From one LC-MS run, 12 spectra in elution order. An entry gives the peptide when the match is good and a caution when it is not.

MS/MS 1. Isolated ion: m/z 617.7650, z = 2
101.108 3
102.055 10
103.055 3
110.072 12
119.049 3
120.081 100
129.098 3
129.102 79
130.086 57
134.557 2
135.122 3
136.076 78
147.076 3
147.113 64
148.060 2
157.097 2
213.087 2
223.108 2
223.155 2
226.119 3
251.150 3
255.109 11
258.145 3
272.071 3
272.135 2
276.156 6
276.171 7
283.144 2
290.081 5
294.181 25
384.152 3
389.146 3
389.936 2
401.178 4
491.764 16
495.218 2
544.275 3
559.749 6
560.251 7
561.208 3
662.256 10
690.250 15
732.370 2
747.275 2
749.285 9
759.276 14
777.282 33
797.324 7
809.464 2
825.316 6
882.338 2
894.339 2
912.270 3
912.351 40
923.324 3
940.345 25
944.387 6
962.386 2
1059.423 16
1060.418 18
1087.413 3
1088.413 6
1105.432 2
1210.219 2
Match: DREC[+57.0215]ESYFK via the M+1 peak (confident)
Bond coverage: 8 of 8 | Protein match: Granzyme B(G,H) (Gzmb, P04187) | Residues whose order the peaks leave open: none
Peak labels: 101.108: K immonium, 102.055: E immonium, 120.081: F immonium, 129.102: y1-H2O, 130.086: y1-NH3, 136.076: Y immonium, 147.113: y1, 255.109: b2-NH3, 272.071: int(EC[+57.0215]-H2O), 272.135: b2, 276.171: y2-H2O, 290.081: int(EC[+57.0215]), 294.181: y2, 384.152: b3-NH3, 389.146: b6 2+, 401.178: b3, 544.275: y4, 559.749: y8 2+, 560.251: y8 2+ iso1, 561.208: b4, 662.256: a5, 690.250: b5, 749.285: a6, 759.276: b6-H2O, 777.282: b6, 912.351: a7, 923.324: b7-NH3, 940.345: b7, 944.387: y7-H2O, 962.386: y7, 1059.423: a8, 1060.418: a8 iso1, 1087.413: b8, 1088.413: b8 iso1

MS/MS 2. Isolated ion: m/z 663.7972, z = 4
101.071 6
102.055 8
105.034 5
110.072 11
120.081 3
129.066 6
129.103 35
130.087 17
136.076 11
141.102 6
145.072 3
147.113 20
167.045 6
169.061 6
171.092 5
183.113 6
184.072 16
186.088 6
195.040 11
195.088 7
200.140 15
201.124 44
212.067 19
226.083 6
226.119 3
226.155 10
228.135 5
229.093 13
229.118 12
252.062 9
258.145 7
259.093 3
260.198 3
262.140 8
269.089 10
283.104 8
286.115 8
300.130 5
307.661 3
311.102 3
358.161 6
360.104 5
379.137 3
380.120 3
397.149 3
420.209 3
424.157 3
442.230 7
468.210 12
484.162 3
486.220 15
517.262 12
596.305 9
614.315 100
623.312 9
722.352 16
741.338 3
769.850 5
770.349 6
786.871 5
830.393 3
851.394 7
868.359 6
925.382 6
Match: NNGQNLDEDLGHC[+57.0215]EPKTDPPSADK via the M+1 peak (probable)
Bond coverage: 10 of 23 | Protein match: GrpE protein homolog 1, mitochondrial (Grpel1, Q99LP6) | Residues whose order the peaks leave open: Q4-L10, H12-K16, T17-D18, S21-A22
Peak labels: 101.071: Q immonium, 102.055: E immonium, 110.072: H immonium, 129.103: y1-H2O, 130.087: y1-NH3, 147.113: y1, 212.067: b2-NH3, 229.093: b2, 262.140: y2, 269.089: b3-NH3, 286.115: b3, 300.130: int(NGQ), 307.661: y6 2+, 358.161: int(LDE), 360.104: int(DED), 397.149: b4-NH3, 420.209: y4, 442.230: int(PKTD), 468.210: int(PPSAD), 484.162: int(GHC[+57.0215]E), 517.262: y5, 596.305: y6-H2O, 614.315: y6, 741.338: y13 2+, 769.850: y14 2+, 770.349: y14 2+ iso1, 830.393: y8

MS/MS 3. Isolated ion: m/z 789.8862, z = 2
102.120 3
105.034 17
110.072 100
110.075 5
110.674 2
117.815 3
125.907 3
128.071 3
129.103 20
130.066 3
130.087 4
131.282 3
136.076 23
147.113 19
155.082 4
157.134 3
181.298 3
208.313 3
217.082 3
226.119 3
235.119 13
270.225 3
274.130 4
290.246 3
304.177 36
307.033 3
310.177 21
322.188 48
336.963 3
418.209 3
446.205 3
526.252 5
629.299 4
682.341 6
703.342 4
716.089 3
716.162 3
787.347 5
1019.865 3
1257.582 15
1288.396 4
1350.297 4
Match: AIHPGAGYEGVSEYK via the M+1 peak (likely)
Peak labels: 110.072: H immonium, 129.103: y1-H2O, 130.087: y1-NH3, 136.076: Y immonium, 147.113: y1, 155.082: int(PG), 157.134: a2, 217.082: int(SE), 226.119: int(PGA), 235.119: int(HP), 304.177: b3-H2O, 310.177: y2, 322.188: b3, 446.205: int(PGAGY), 526.252: y4, 682.341: y6

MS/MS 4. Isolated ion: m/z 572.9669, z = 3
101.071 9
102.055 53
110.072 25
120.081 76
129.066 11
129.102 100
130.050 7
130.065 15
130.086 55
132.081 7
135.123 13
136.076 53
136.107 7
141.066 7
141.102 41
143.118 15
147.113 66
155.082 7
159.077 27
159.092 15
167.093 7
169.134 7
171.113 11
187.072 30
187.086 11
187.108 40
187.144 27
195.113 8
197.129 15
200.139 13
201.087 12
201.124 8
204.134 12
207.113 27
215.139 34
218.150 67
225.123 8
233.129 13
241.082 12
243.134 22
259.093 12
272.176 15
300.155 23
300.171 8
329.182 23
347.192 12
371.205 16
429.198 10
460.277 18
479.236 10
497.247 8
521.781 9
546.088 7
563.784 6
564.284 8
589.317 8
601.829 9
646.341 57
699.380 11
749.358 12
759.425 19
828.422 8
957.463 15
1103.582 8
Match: DVRKAEEELGELEAK via the M+1 peak (confident)
Bond coverage: 10 of 14 | Protein match: Structural maintenance of chromosomes protein 3 (Smc3, Q9CW03) | Residues whose order the peaks leave open: D1-R3, K4-E6
Peak labels: 102.055: E immonium, 129.102: y1-H2O, 130.086: y1-NH3, 147.113: y1, 187.108: a2, 200.139: y2-H2O, 201.124: y2-NH3, 218.150: y2, 300.155: int(ELG), 329.182: y3-H2O, 347.192: y3, 371.205: b3, 429.198: int(EELG), 460.277: y4, 479.236: b8 2+, 564.284: b10 2+, 589.317: y5, 646.341: y6, 699.380: b6, 759.425: y7, 828.422: b7, 957.463: b8

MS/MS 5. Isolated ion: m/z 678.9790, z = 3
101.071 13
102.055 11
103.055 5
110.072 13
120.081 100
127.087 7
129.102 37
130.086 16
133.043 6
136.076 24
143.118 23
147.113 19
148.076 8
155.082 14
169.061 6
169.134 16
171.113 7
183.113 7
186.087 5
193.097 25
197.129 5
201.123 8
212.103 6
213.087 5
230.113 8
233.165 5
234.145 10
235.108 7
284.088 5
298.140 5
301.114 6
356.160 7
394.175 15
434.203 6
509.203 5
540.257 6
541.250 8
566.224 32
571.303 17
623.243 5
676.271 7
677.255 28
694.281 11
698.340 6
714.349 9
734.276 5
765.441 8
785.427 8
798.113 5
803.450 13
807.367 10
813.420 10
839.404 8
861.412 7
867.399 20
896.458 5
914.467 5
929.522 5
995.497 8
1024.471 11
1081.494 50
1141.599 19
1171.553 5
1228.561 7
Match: [+57.0215]-YYRPTEVDFLQGDC[+57.0215]SK (likely)
Peak labels: 101.071: Q immonium, 102.055: E immonium, 120.081: F immonium, 129.102: y1-H2O, 130.086: y1-NH3, 133.043: C(cam) immonium, 136.076: Y immonium, 147.113: y1, 186.087: int(QG), 193.097: a1, 234.145: y2, 301.114: int(QGD), 356.160: a2, 394.175: y3, 434.203: b6 2+, 509.203: y4, 540.257: b3, 541.250: b8 2+, 566.224: y5, 676.271: y6-H2O, 677.255: y6-NH3, 694.281: y6, 807.367: y7, 839.404: a6, 867.399: b6, 1081.494: b8, 1228.561: b9

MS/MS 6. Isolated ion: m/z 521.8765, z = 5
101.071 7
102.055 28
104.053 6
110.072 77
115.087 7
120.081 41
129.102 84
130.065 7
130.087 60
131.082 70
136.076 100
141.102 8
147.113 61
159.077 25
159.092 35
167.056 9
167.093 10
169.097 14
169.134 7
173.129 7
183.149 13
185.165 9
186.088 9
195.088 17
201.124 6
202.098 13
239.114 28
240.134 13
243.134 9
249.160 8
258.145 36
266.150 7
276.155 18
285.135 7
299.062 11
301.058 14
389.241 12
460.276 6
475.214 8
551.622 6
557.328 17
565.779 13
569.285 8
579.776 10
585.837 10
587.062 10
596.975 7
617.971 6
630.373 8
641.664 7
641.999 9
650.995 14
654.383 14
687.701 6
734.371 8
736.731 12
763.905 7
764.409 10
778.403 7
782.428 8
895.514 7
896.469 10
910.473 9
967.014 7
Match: SATHFTGRYHYLGGRFVPPALEK via the M+1 peak (confident)
Bond coverage: 12 of 22 | Protein match: NAD(P)H-hydrate epimerase (Naxe, Q8K4Z3) | Residues whose order the peaks leave open: S1-A2, T3-H4, T6-H10, Y11-L12, G13-F16
Peak labels: 102.055: E immonium, 110.072: H immonium, 120.081: F immonium, 129.102: y1-H2O, 130.087: y1-NH3, 131.082: a2, 136.076: Y immonium, 141.102: int(PA-CO), 147.113: y1, 159.077: b2, 169.097: int(PA), 239.114: int(TH), 243.134: int(LE), 258.145: y2-H2O, 266.150: int(PPA), 276.155: y2, 285.135: int(HF), 389.241: y3, 460.276: y4, 557.328: y5, 579.776: b10 2+, 585.837: y11 2+, 617.971: b16 3+, 650.995: b17 3+, 654.383: y6, 687.701: y18 3+, 736.731: y19 3+

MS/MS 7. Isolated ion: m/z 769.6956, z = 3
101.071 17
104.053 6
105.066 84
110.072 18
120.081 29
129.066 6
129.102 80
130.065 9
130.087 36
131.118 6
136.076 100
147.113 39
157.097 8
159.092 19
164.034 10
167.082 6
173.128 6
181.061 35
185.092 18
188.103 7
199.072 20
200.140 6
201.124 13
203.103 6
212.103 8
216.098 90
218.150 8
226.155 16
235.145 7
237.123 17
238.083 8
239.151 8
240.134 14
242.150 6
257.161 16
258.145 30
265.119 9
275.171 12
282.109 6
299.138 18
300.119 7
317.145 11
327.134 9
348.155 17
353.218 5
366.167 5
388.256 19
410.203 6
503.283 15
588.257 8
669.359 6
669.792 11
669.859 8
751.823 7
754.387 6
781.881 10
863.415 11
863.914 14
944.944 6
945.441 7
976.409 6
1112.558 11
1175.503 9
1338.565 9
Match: SQTTYYAQC[+57.0215]YRHMLDLQK via the M+1 peak (confident)
Bond coverage: 9 of 17 | Protein match: Endophilin-B2 (Sh3glb2, Q8R3V5) | Residues whose order the peaks leave open: S1-Q2, A7-L14
Peak labels: 101.071: Q immonium, 104.053: M immonium, 110.072: H immonium, 129.102: y1-H2O, 130.087: y1-NH3, 136.076: Y immonium, 147.113: y1, 185.092: int(TT-H2O), 188.103: a2, 199.072: b2-NH3, 203.103: int(TT), 216.098: b2, 237.123: int(TY-CO), 242.150: int(LQ), 257.161: y2-H2O, 258.145: y2-NH3, 265.119: int(TY), 275.171: y2, 299.138: b3-H2O, 300.119: b3-NH3, 317.145: b3, 327.134: int(YY), 348.155: int(TTY-H2O), 366.167: int(TTY), 388.256: y3, 503.283: y4, 781.881: y12 2+, 863.415: y13 2+, 863.914: y13 2+ iso1, 944.944: y14 2+, 945.441: y14 2+ iso1

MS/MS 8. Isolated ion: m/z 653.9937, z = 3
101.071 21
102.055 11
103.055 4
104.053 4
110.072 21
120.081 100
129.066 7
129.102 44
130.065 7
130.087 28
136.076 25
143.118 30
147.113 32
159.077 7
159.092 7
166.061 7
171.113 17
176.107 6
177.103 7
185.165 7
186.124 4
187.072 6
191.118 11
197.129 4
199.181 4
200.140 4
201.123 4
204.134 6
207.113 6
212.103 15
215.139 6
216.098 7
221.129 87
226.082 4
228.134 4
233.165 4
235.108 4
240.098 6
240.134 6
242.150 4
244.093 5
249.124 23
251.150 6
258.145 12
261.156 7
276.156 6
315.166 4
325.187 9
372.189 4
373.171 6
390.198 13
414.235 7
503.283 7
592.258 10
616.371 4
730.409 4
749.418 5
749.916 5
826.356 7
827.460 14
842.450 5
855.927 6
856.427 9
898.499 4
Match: TFIVRWTTQSFSDNEK via the M+1 peak (probable)
Bond coverage: 7 of 15 | Protein match: Sucrase-isomaltase, intestinal (Sis, F8VQM5) | Residues whose order the peaks leave open: T1-F2, I3-T8, S10-F11, S12-D13
Peak labels: 101.071: Q immonium, 102.055: E immonium, 120.081: F immonium, 129.102: y1-H2O, 130.087: y1-NH3, 147.113: y1, 159.092: W immonium, 207.113: int(SF-CO), 216.098: int(QS), 221.129: a2, 226.082: int(NE-H2O), 235.108: int(SF), 244.093: int(NE), 249.124: b2, 258.145: y2-H2O, 276.156: y2, 372.189: y3-H2O, 373.171: y3-NH3, 390.198: y3, 503.283: b8 2+, 592.258: y5, 826.356: y7, 855.927: y14 2+, 856.427: y14 2+ iso1

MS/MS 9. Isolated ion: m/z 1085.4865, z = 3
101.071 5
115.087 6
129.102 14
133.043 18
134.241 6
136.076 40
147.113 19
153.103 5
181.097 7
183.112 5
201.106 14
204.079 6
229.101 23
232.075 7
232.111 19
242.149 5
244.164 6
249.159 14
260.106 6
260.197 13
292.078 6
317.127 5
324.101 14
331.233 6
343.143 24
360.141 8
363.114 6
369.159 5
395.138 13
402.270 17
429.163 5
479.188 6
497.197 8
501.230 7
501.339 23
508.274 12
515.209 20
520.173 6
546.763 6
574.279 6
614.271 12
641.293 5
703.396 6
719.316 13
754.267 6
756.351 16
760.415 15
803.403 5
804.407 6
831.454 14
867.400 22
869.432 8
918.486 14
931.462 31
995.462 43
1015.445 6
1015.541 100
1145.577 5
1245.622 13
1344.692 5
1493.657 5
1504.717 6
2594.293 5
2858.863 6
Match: YLGRM[+15.9949]TEQPMMC[+57.0215]AYC[+57.0215]VTEPSAGSDVAAIK via the M+2 peak (confident)
Bond coverage: 17 of 28 | Protein match: Medium-chain specific acyl-CoA dehydrogenase, mitochondrial (Acadm, P45952) | Residues whose order the peaks leave open: Y1-E7, M11-Y14, T17-E18, S23-D24
Peak labels: 101.071: Q immonium, 129.102: y1-H2O, 133.043: C(cam) immonium, 136.076: Y immonium, 147.113: y1, 201.106: int(PM-CO), 204.079: int(C[+57.0215]A-CO), 229.101: int(PM), 232.075: int(C[+57.0215]A), 232.111: int(C[+57.0215]V-CO), 242.149: int(VAA), 249.159: a2, 260.106: int(C[+57.0215]V), 260.197: y2, 292.078: int(MC[+57.0215]), 324.101: int(YC[+57.0215]), 331.233: y3, 360.141: int(PMM), 363.114: int(MC[+57.0215]A), 395.138: int(C[+57.0215]AY), 402.270: y4, 501.339: y5, 508.274: y11 2+, 515.209: int(PSAGSD), 520.173: int(PMMC[+57.0215]), 546.763: b9 2+, 703.396: y7, 754.267: int(PMMC[+57.0215]AY), 760.415: y8, 803.403: b7-CH4SO, 804.407: b7-CH4SO iso1, 831.454: y9, 867.400: b7, 918.486: y10, 931.462: b8-CH4SO, 995.462: b8, 1015.445: y19 2+, 1015.541: y11, 1245.622: y13, 1344.692: y14, 1504.717: y15

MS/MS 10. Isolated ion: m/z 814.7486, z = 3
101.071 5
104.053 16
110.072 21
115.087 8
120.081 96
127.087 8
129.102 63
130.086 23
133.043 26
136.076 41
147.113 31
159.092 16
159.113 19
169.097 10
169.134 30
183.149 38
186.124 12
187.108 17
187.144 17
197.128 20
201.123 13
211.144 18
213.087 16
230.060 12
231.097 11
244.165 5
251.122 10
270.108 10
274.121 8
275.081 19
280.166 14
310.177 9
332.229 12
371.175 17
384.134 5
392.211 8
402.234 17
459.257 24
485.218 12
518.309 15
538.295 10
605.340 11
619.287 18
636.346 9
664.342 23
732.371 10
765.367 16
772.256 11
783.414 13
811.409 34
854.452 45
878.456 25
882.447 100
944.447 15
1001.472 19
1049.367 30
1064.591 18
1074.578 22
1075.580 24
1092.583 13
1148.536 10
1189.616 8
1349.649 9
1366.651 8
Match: YRSVSAFAPIC[+57.0215]NPVLC[+57.0215]SWGKK via the M+2 peak (confident)
Bond coverage: 11 of 20 | Protein match: S-formylglutathione hydrolase (Esd, Q9R0P3) | Residues whose order the peaks leave open: Y1-A6, P9-I10, C11-N12, P13-V14, G19-K20
Peak labels: 120.081: F immonium, 129.102: y1-H2O, 130.086: y1-NH3, 133.043: C(cam) immonium, 136.076: Y immonium, 147.113: y1, 159.092: W immonium, 332.229: y3, 371.175: int(PIC[+57.0215]), 485.218: int(PIC[+57.0215]N), 518.309: y4, 605.340: y5, 636.346: a6, 664.342: b6, 765.367: y6, 783.414: a7, 811.409: b7, 854.452: a8, 878.456: y7, 882.447: b8, 1064.591: a10, 1074.578: y9, 1075.580: y9 iso1, 1092.583: b10, 1366.651: b12

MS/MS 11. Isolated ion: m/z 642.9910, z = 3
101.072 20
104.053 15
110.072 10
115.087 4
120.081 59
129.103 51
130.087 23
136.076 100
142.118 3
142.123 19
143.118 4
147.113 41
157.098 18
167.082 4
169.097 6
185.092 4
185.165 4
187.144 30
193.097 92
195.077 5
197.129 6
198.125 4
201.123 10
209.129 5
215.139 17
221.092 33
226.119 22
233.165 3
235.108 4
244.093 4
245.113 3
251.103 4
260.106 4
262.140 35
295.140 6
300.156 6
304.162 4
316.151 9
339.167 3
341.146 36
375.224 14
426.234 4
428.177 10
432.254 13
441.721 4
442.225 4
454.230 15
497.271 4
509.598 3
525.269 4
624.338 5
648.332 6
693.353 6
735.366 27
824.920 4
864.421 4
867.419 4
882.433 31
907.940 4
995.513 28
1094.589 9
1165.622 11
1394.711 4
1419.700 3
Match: GYSPQDIAVLFSTDREK via the M+1 peak (confident)
Bond coverage: 9 of 16 | Residues whose order the peaks leave open: G1-Y2, S3-I7, T13-D14, R15-E16
Peak labels: 101.072: Q immonium, 120.081: F immonium, 129.103: y1-H2O, 130.087: y1-NH3, 136.076: Y immonium, 147.113: y1, 157.098: int(SP-CO), 167.082: int(SP-H2O), 185.092: int(SP), 193.097: a2, 198.125: int(PQ-CO), 221.092: b2, 226.119: int(PQ), 235.108: int(FS), 244.093: int(QD), 251.103: int(YS), 300.156: int(DIA), 341.146: int(PQD), 428.177: int(SPQD), 432.254: y3, 441.721: y7 2+, 442.225: y7 2+ iso1, 454.230: int(PQDI), 525.269: int(PQDIA), 624.338: int(PQDIAV), 648.332: y5, 735.366: y6, 864.421: y7-H2O, 882.433: y7, 995.513: y8, 1094.589: y9, 1165.622: y10

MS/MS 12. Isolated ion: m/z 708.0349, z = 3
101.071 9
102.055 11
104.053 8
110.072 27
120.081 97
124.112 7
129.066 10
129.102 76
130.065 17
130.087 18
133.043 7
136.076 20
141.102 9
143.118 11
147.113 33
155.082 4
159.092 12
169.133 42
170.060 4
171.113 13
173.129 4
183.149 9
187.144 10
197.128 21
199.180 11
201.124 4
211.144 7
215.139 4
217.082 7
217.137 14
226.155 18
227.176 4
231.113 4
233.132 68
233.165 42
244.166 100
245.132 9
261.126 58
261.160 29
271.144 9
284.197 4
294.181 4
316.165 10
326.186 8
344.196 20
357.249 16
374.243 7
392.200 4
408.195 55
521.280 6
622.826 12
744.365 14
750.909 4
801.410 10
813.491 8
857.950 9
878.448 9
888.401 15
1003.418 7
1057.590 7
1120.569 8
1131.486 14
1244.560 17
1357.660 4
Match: M[+15.9949]LFLLGADGGC[+57.0215]ITRQDLPK via the M+1 peak (probable)
Bond coverage: 8 of 18 | Protein match: NADH-ubiquinone oxidoreductase 75 kDa subunit, mitochondrial (Ndufs1, Q91VD9) | Residues whose order the peaks leave open: M1-L2, G6-D8, G9-D16
Peak labels: 101.071: Q immonium, 104.053: M immonium, 120.081: F immonium, 129.066: int(GA), 129.102: y1-H2O, 130.087: y1-NH3, 133.043: C(cam) immonium, 143.118: int(LG-CO), 147.113: y1, 171.113: int(LG), 183.149: int(LP-CO), 187.144: int(IT-CO), 197.128: b2-CH4SO, 199.180: int(LL-CO), 211.144: int(LP), 215.139: int(IT), 226.155: y2-H2O, 227.176: int(LL), 233.132: a2, 233.165: int(LF-CO), 244.166: y2, 261.126: b2, 261.160: int(LF), 284.197: int(LLG), 344.196: b3-CH4SO, 357.249: y3, 374.243: int(LFL), 408.195: b3, 521.280: b4, 622.826: y11 2+, 744.365: y14 2+

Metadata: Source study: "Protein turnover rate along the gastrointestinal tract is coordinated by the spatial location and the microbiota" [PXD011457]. Sample organism: Mus musculus. The sample: fraction: SAX fraction pH 3. The proteins were cleaved with trypsin. The experiment used HCD for fragmentation.